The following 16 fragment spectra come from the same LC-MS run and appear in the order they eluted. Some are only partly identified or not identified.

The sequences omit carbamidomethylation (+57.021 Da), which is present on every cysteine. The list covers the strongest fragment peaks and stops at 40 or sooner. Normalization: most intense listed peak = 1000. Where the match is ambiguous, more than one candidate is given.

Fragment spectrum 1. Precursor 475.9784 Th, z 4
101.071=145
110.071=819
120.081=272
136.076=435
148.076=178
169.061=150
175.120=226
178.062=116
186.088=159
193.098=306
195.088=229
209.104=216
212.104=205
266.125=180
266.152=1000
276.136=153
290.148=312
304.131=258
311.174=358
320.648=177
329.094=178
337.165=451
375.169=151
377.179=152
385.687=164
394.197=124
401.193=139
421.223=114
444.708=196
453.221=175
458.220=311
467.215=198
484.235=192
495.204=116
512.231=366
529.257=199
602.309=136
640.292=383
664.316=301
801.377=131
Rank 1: GHYGFHSLSIHSCELR with an M+1 precursor
Estimated confidence: favoured
Precursor neutral mass: 1899.884 Da (M+1 peak)
Marked peaks: Imm-H = 110.07; Imm-Y = 136.08; y5 = 664.32; Imm-F = 120.08; b2 = 195.09; y1 = 175.12; y6²⁺ = 401.19; y6 = 801.38

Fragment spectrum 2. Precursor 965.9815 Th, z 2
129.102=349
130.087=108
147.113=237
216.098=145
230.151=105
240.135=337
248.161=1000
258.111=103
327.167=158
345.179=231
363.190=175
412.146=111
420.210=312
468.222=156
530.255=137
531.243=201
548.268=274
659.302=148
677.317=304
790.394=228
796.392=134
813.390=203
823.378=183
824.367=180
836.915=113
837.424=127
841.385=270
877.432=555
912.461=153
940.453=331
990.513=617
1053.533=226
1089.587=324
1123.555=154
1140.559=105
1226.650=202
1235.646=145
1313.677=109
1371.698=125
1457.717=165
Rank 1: GSISQSGSHVLSIEQGDTK with an M+1 precursor
Estimated confidence: secure
Calculated monoisotopic mass: 1928.9439 Da | Intensity explained: 94% | Bonds covered: 15 of 18 | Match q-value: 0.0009 | Precursor neutral mass: 1929.948 Da (M+1 peak) | Order not shown by the fragments: G1-I3, S6-G7
Marked peaks: y2 = 248.16; y9 = 990.51; y8 = 877.43; y1-H2O = 129.10; b3-H2O = 240.14; b10 = 940.45; y10 = 1089.59; y4 = 420.21; y6 = 677.32; y5 = 548.27; b9 = 841.39; y1 = 147.11; b4 = 345.18; y7 = 790.39; b11 = 1053.53; a9 = 813.39; y11 = 1226.65; y5-NH3 = 531.24; b9-H2O = 823.38; b9-NH3 = 824.37; y3 = 363.19; y14 = 1457.72; b4-H2O = 327.17; b12-NH3 = 1123.56; a10 = 912.46; y6-H2O = 659.30; SQ internal = 216.10; b13-H2O = 1235.65; y5-H2O = 530.26; y16²⁺ iso1 = 837.42; y16²⁺ = 836.92; y12 = 1313.68; y1-NH3 = 130.09; b12 = 1140.56; a3 = 230.15; EQ internal = 258.11

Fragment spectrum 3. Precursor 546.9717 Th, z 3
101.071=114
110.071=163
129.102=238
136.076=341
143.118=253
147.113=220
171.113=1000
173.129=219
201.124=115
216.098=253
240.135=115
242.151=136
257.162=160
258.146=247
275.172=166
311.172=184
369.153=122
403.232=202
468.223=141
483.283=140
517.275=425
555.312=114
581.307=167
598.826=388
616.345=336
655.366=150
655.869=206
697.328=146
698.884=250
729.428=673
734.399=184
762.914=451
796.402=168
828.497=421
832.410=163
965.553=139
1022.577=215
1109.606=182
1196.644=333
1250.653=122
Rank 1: LGASLSSGHVLVNGAQK with an M+1 precursor
Estimated confidence: secure
Calculated monoisotopic mass: 1636.8897 Da | Intensity explained: 86% | Bonds covered: 14 of 16 | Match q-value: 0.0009 | Precursor neutral mass: 1637.893 Da (M+1 peak) | Order not shown by the fragments: S7-G8, G14-A15
Marked peaks: b2 = 171.11; y7 = 729.43; y16²⁺ = 762.91; y5 = 517.28; y8 = 828.50; y12²⁺ = 598.83; y6 = 616.35; y12 = 1196.64; a2 = 143.12; GAS internal = 216.10; y14²⁺ = 698.88; y2-NH3 = 258.15; y1-H2O = 129.10; y1 = 147.11; SL-CO internal = 173.13; b11 = 1022.58; y13²⁺ iso1 = 655.87; y4 = 403.23; b4-H2O = 311.17; y15²⁺ = 734.40; y11 = 1109.61; y2 = 275.17; Imm-H = 110.07; y2-H2O = 257.16; y13²⁺ = 655.37; y9²⁺ = 483.28; y9 = 965.55; b3 = 242.15; SSGH internal = 369.15; SL internal = 201.12; Imm-Q = 101.07; y11²⁺ = 555.31

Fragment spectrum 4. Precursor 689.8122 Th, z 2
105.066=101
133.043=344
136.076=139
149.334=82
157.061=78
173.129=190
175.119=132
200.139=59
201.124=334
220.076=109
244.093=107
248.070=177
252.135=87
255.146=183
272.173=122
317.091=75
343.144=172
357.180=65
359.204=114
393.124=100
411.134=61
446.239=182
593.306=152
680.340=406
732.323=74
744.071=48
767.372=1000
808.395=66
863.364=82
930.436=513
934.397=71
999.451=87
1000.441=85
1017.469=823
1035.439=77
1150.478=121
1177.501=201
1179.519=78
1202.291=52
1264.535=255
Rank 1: LSCSYSSFSSPR with an M+1 precursor
Estimated confidence: secure
Calculated monoisotopic mass: 1376.6031 Da | Intensity explained: 82% | Bonds covered: 11 of 11 | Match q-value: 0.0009 | Precursor neutral mass: 1377.610 Da (M+1 peak) | Order not shown by the fragments: none
Marked peaks: y7 = 767.37; y9 = 1017.47; y8 = 930.44; y6 = 680.34; Imm-C(cam) = 133.04; b2 = 201.12; y11 = 1264.54; y10 = 1177.50; a2 = 173.13; y2-NH3 = 255.15; y4 = 446.24; SC internal = 248.07; b3-H2O = 343.14; y5 = 593.31; Imm-Y = 136.08; y1 = 175.12; y2 = 272.17; y3 = 359.20; SC-CO internal = 220.08; CSY-H2O internal = 393.12; y9-H2O = 999.45; y9-NH3 = 1000.44; CSY internal = 411.13

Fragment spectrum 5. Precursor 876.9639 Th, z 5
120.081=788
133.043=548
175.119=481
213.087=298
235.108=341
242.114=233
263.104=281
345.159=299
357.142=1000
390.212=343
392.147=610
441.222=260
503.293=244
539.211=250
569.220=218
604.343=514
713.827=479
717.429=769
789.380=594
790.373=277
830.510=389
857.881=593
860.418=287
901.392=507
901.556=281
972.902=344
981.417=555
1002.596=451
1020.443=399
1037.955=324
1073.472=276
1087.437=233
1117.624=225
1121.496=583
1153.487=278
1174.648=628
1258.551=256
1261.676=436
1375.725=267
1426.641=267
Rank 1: FDEFFSQSCAPGSDPDSSLCALCSGGSSPAHTCAPNHHER with an M+1 precursor
Estimated confidence: favoured
Alternative assignments: FDEFFSQ(deam)SCAPGSDPDSSLCALCSGGSSPAHTCAPNHHER - outside chance
Deamidation and a 13C precursor both add about 1 Da.
Precursor neutral mass: 4379.783 Da (M+1 peak)
Marked peaks, assuming the first: PGSD internal = 357.14; Imm-F = 120.08; b3 = 392.15; y6 = 789.38; y16²⁺ = 857.88; y9 = 1121.50; y18²⁺ = 981.42; Imm-C(cam) = 133.04; y17²⁺ = 901.39; y1 = 175.12; y12²⁺ = 713.83; y8 = 1020.44; y18-NH3²⁺ = 972.90; a2 = 235.11; y19²⁺ = 1037.96; LCA internal = 345.16; DP internal = 213.09; y7 = 860.42; b2 = 263.10; y21²⁺ = 1153.49; y20²⁺ = 1073.47; y12 = 1426.64; y3 = 441.22; y10 = 1258.55; b4 = 539.21; PGS internal = 242.11; PGSDPD internal = 569.22

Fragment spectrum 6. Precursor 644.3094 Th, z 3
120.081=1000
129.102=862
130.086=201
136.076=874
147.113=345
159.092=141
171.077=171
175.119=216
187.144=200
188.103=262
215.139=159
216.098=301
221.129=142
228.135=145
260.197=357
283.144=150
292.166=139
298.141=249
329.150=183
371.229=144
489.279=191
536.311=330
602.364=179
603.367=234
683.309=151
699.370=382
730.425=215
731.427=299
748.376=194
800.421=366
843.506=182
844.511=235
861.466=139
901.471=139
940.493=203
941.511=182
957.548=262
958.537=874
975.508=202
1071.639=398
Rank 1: YKEDFSTTGTTYFEIK with an M+1 precursor
Estimated confidence: secure
Calculated monoisotopic mass: 1928.9044 Da | Intensity explained: 47% | Bonds covered: 8 of 15 | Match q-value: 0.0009 | Precursor neutral mass: 1929.906 Da (M+1 peak) | Order not shown by the fragments: Y1-K2, E3-F5, S6-G9, F13-E14
Marked peaks: Imm-F = 120.08; Imm-Y = 136.08; y1-H2O = 129.10; y5 = 699.37; y6 = 800.42; y2 = 260.20; y1 = 147.11; y4 = 536.31; y8-H2O = 940.49; y1-NH3 = 130.09; b5 = 683.31; y3-H2O = 371.23; y7 = 901.47; b2 = 292.17

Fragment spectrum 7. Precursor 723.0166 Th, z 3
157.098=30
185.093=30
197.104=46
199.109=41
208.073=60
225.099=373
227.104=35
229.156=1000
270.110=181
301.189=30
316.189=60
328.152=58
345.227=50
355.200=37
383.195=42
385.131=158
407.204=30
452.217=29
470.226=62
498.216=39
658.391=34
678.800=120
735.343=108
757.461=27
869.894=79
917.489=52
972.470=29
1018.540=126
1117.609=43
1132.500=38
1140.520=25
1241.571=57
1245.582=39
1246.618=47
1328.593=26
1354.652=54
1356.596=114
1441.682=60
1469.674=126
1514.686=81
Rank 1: SHCLTEVERDELPGDLSPL
Estimated confidence: probable
Calculated monoisotopic mass: 2166.0263 Da | Precursor error: +0.8 ppm | Intensity explained: 72% | Bonds covered: 8 of 18 | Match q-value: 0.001 | Precursor neutral mass: 2166.028 Da | Termini: one end was not made by the enzyme | Order not shown by the fragments: S1-H2, T5-E11, P13-D15, P18-L19
Marked peaks: y2 = 229.16; b2 = 225.10; PGD internal = 270.11; b3 = 385.13; b12 = 1469.67; b11²⁺ = 678.80; b11 = 1356.60; b12²⁺ = 735.34; b15²⁺ = 869.89; PGDLS internal = 470.23; a12 = 1441.68; y3 = 316.19; a2 = 197.10; LPGD internal = 383.20; b4 = 498.22; SP-CO internal = 157.10; SP internal = 185.09; a11 = 1328.59

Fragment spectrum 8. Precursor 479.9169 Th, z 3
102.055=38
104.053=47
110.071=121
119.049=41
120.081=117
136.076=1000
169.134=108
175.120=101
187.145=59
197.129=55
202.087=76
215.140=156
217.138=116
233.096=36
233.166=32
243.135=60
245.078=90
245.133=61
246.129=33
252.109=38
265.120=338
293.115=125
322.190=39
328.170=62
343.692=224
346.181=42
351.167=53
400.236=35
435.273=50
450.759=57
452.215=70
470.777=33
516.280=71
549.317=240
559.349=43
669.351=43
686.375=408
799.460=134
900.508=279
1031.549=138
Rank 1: YEIMTIHNLFR with an M+1 precursor
Estimated confidence: secure
Calculated monoisotopic mass: 1435.7282 Da | Intensity explained: 88% | Bonds covered: 9 of 10 | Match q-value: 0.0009 | Precursor neutral mass: 1436.729 Da (M+1 peak) | Order not shown by the fragments: Y1-E2
Marked peaks: Imm-Y = 136.08; y5 = 686.38; a2 = 265.12; y7 = 900.51; y4 = 549.32; y5²⁺ = 343.69; TI internal = 215.14; y8 = 1031.55; y6 = 799.46; b2 = 293.12; Imm-H = 110.07; Imm-F = 120.08; IM-CO internal = 217.14; y1 = 175.12; y8²⁺ = 516.28; IMT-H2O internal = 328.17; IM internal = 245.13; EI internal = 243.14; TI-CO internal = 187.15; y7²⁺ = 450.76; TI-H2O internal = 197.13; y3 = 435.27; Imm-M = 104.05; y5-NH3 = 669.35; IMT internal = 346.18; y2 = 322.19; Imm-E = 102.06; HN internal = 252.11; MT internal = 233.10; y6²⁺ = 400.24

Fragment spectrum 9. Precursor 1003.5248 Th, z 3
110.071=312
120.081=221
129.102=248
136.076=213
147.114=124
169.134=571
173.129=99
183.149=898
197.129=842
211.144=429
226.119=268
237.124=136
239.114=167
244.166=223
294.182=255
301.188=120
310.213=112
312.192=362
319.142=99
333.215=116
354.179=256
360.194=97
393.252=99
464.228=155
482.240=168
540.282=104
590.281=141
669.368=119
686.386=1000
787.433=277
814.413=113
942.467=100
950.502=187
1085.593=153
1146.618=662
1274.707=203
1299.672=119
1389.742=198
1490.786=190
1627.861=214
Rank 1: VPITYDNGFLFIHTDKPVYTPQQSVK with an M+1 precursor
Estimated confidence: favoured
Alternative assignments: VPITYDN(deam)GFLFIHTDKPVYTPQQSVK - outside chance
Deamidation and a 13C precursor both add about 1 Da.
Precursor neutral mass: 3007.553 Da (M+1 peak)
Marked peaks, assuming the first: y6 = 686.39; PI-CO internal = 183.15; b2 = 197.13; y10 = 1146.62; a2 = 169.13; PI internal = 211.14; PIT internal = 312.19; Imm-H = 110.07; y7 = 787.43; PQ internal = 226.12; PQQ internal = 354.18; PIT-H2O internal = 294.18; y1-H2O = 129.10; Imm-F = 120.08; y14 = 1627.86; Imm-Y = 136.08; y11 = 1274.71; y12 = 1389.74; y13 = 1490.79; y8 = 950.50; HTDK internal = 482.24; HT internal = 239.11; PITYD internal = 590.28; y1 = 147.11; y6-NH3 = 669.37; y3 = 333.22; b3 = 310.21; PQQSV internal = 540.28; NGF internal = 319.14; b4-H2O = 393.25; PVY internal = 360.19

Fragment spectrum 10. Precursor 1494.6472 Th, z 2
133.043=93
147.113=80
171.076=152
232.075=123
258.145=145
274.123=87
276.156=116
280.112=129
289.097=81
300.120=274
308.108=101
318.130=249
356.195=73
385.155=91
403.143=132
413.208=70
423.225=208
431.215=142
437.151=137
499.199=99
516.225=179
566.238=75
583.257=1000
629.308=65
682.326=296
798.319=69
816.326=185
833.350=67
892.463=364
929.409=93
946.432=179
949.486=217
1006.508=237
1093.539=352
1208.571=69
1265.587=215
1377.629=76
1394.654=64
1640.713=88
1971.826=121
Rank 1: STELCAGNLAGGTDSCQGDSGGPLVCFEK with an M+1 precursor
Estimated confidence: secure
Calculated monoisotopic mass: 2986.2743 Da | Intensity explained: 87% | Bonds covered: 16 of 28 | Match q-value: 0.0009 | Precursor neutral mass: 2987.280 Da (M+1 peak) | Order not shown by the fragments: S1-E3, C5-N8, A10-D14, S15-Q17, P23-L24
Marked peaks: y4 = 583.26; y7 = 892.46; y10 = 1093.54; y5 = 682.33; b3-H2O = 300.12; b3 = 318.13; y9 = 1006.51; y8 = 949.49; y12 = 1265.59; y3 = 423.23; b8-NH3 = 816.33; b9 = 946.43; b2-H2O = 171.08; y2-H2O = 258.15; b4 = 431.22; CFE internal = 437.15; CAGN internal = 403.14; CF-CO internal = 280.11; CA internal = 232.08; y2 = 276.16; CF internal = 308.11; Imm-C(cam) = 133.04; b9-NH3 = 929.41; y15 = 1640.71; LC internal = 274.12; CQ internal = 289.10; y1 = 147.11; AGNL internal = 356.20; b4-H2O = 413.21; y11 = 1208.57; b8 = 833.35

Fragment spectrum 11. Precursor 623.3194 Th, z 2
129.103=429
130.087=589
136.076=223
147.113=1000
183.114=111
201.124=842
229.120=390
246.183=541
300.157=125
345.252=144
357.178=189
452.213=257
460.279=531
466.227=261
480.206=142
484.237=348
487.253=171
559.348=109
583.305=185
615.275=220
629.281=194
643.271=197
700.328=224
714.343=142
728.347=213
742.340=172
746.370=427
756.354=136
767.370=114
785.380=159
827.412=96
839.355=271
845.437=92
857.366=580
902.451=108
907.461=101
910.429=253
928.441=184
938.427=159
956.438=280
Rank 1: DLATVYVDVVK, carrying an aluminium ion in place of three protons (+23.958 Da) at an undetermined site
Estimated confidence: probable
Precursor neutral mass: 1244.624 Da
Marked peaks: y1 = 147.11; a2 = 201.12; y1-NH3 = 130.09; y2 = 246.18; y1-H2O = 129.10; y6 = 746.37; b2 = 229.12; y4 = 484.24; y4-H2O = 466.23; Imm-Y = 136.08; y5 = 583.31; y3 = 345.25; b3 = 300.16; y7 = 845.44

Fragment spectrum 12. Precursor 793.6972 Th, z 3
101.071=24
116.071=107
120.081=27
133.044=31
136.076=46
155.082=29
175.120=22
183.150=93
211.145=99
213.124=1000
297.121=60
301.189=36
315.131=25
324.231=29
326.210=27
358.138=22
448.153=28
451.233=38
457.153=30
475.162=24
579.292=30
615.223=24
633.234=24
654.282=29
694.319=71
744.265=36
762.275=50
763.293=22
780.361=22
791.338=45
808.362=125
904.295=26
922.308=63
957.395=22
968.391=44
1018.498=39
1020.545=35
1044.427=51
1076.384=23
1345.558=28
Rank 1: EGQCSAECPGPAQQDNPLILPP with an M+1 precursor
Estimated confidence: probable
Calculated monoisotopic mass: 2377.0678 Da | Intensity explained: 74% | Bonds covered: 9 of 21 | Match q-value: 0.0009 | Precursor neutral mass: 2378.070 Da (M+1 peak) | Order not shown by the fragments: E1-Q3, S5-A6, P9-G10, P11-I19
Marked peaks: y2 = 213.12; y1 = 116.07; PL internal = 211.15; PL-CO internal = 183.15; b8 = 922.31; b3-H2O = 297.12; b7 = 762.28; PGPAQ internal = 451.23; b7-H2O = 744.27; Imm-C(cam) = 133.04; b4-H2O = 457.15; PGPAQQ internal = 579.29; PG internal = 155.08; PLI internal = 324.23; CSAE internal = 448.15; y3 = 326.21; b8-H2O = 904.30; b3 = 315.13; b6 = 633.23; b4 = 475.16; Imm-Q = 101.07; b6-H2O = 615.22; b10 = 1076.38; QDN internal = 358.14

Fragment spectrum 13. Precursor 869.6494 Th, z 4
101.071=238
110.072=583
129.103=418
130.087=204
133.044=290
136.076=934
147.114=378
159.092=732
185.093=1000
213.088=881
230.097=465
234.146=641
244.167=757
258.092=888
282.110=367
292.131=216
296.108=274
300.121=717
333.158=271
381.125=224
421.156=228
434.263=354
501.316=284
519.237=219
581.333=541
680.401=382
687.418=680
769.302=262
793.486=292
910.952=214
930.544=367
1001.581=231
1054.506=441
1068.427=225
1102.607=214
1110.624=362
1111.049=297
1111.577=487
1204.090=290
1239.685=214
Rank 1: DPSPCYGYQWLSAEHEEADHTAHLVFSLSK with an M+1 precursor
Estimated confidence: secure
Calculated monoisotopic mass: 3473.5623 Da | Intensity explained: 78% | Bonds covered: 15 of 29 | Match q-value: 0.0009 | Precursor neutral mass: 3474.568 Da (M+1 peak) | Order not shown by the fragments: D1-P2, P4-Q9, S12-E14, H15-D19, H20-T21, S27-L28
Marked peaks: a2 = 185.09; Imm-Y = 136.08; PC internal = 258.09; b2 = 213.09; Imm-W = 159.09; b3 = 300.12; y2 = 234.15; Imm-H = 110.07; y5 = 581.33; PC-CO internal = 230.10; y19²⁺ = 1054.51; y1-H2O = 129.10; y6 = 680.40; y1 = 147.11; b3-H2O = 282.11; y8 = 930.54; y4 = 434.26; y20²⁺ = 1111.05; y7 = 793.49; Imm-C(cam) = 133.04; y21²⁺ = 1204.09; PCYGYQ internal = 769.30; Imm-Q = 101.07; y9 = 1001.58; PCY internal = 421.16; CYG internal = 381.13; YQ internal = 292.13; y11 = 1239.69; y16²⁺ = 910.95; y1-NH3 = 130.09

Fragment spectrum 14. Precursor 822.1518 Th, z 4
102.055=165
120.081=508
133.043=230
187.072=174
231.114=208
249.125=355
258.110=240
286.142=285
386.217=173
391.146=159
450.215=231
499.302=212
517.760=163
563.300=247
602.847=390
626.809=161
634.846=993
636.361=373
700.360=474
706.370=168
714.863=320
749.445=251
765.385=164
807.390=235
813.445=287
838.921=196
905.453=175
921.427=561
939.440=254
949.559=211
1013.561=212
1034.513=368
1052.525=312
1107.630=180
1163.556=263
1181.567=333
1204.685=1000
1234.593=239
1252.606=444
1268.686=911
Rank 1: EFGSPHGINLEAVDAAFTCPGTSLLHIM(ox)AGR with an M+1 precursor
Estimated confidence: probable
Calculated monoisotopic mass: 3283.5754 Da | Intensity explained: 94% | Bonds covered: 13 of 30 | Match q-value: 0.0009 | Precursor neutral mass: 3284.578 Da (M+1 peak) | Order not shown by the fragments: E1-N9, V13-A16, P20-T22, S23-L24, M28-R31
Marked peaks: y12-CH4SO = 1204.69; y12²⁺ = 634.85; y12 = 1268.69; b9-H2O = 921.43; Imm-F = 120.08; y6 = 700.36; b12 = 1252.61; y12-CH4SO²⁺ = 602.85; y6-CH4SO = 636.36; b10-H2O = 1034.51; a2 = 249.13; b11 = 1181.57; y13²⁺ = 714.86; b10 = 1052.53; y7 = 813.45; AVD internal = 286.14; b11-H2O = 1163.56; b9 = 939.44; y7-CH4SO = 749.45; y5 = 563.30; DAA internal = 258.11; b12-H2O = 1234.59; b8-H2O = 807.39; y4 = 450.22; Imm-C(cam) = 133.04; y9 = 1013.56; y5-CH4SO = 499.30; y9-CH4SO = 949.56; y15²⁺ = 838.92; y11-CH4SO = 1107.63; DA internal = 187.07; y4-CH4SO = 386.22; a1 = 102.06; y14²⁺ = 765.39; b10-H2O²⁺ = 517.76; b12²⁺ = 626.81

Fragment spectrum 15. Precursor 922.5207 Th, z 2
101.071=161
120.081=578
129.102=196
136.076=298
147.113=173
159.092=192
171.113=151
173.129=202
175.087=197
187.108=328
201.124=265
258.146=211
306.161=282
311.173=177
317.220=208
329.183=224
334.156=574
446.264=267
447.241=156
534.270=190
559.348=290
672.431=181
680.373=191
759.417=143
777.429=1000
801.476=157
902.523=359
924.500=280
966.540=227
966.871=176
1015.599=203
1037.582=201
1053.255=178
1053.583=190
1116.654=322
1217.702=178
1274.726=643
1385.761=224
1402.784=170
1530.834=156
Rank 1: LSLGAQGTTLTEILEGLK
Estimated confidence: secure
Calculated monoisotopic mass: 1843.0302 Da | Precursor error: -1.8 ppm | Intensity explained: 47% | Bonds covered: 14 of 17 | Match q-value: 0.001 | Precursor neutral mass: 1843.027 Da | Termini: one end was not made by the enzyme | Order not shown by the fragments: L1-S2, G4-A5, G16-L17
Marked peaks: y12 = 1274.73; y8 = 902.52; y10 = 1116.65; y5 = 559.35; y4 = 446.26; b2 = 201.12; y13-NH3 = 1385.76; SLGA internal = 329.18; SLG internal = 258.15; y3 = 317.22; y9 = 1015.60; a2 = 173.13; y1-H2O = 129.10; y6 = 672.43; y11 = 1217.70; y1 = 147.11; y13 = 1402.78; Imm-Q = 101.07; y7 = 801.48; y15 = 1530.83; LG internal = 171.11

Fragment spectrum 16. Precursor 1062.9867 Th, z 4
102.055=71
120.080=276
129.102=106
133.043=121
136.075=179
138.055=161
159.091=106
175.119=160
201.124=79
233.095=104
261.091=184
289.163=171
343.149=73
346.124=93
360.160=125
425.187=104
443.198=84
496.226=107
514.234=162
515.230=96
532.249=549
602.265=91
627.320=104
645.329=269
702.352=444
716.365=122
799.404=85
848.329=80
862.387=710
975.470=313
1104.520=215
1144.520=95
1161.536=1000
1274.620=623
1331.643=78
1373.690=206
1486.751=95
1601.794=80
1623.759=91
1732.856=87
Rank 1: EMVTALATCCTLSEEFACVDNLMDLVLGELCGINENR with an M+1 precursor
Estimated confidence: probable
Calculated monoisotopic mass: 4246.9023 Da | Intensity explained: 83% | Bonds covered: 16 of 36 | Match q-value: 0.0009 | Precursor neutral mass: 4247.918 Da (M+1 peak) | Order not shown by the fragments: E1-M2, T4-A5, T8-L22, D24-L25, G32-E35
Marked peaks: y10 = 1161.54; y7 = 862.39; y11 = 1274.62; b5 = 532.25; y6 = 702.35; y8 = 975.47; Imm-F = 120.08; b6 = 645.33; y9 = 1104.52; y12 = 1373.69; b2 = 261.09; y2 = 289.16; b5-H2O = 514.23; y1 = 175.12; b3 = 360.16; b7 = 716.37; Imm-C(cam) = 133.04; b6-H2O = 627.32; a2 = 233.10; y10-NH3 = 1144.52; SEE internal = 346.12; y15 = 1732.86; b8-H2O = 799.40; b4-H2O = 443.20; y14 = 1601.79; VT internal = 201.12; a1 = 102.06

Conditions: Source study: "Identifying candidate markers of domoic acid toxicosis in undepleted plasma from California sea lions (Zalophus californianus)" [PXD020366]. Organism of origin: Zalophus californianus. Plasma diluted, reduced (DTT), alkylated (chloroacetamide), LysC/trypsin digested, C18 spin-column cleanup; nanoLC C18 65 min gradient on Orbitrap Fusion Lumos, positive mode, data-dependent HCD, high-resolution MS1 and MS2, label-free MS1 quantification. Conditions of this sample: material: plasma, undepleted. Digestion protease: trypsin. What were the spectra measured on? Orbitrap Fusion Lumos.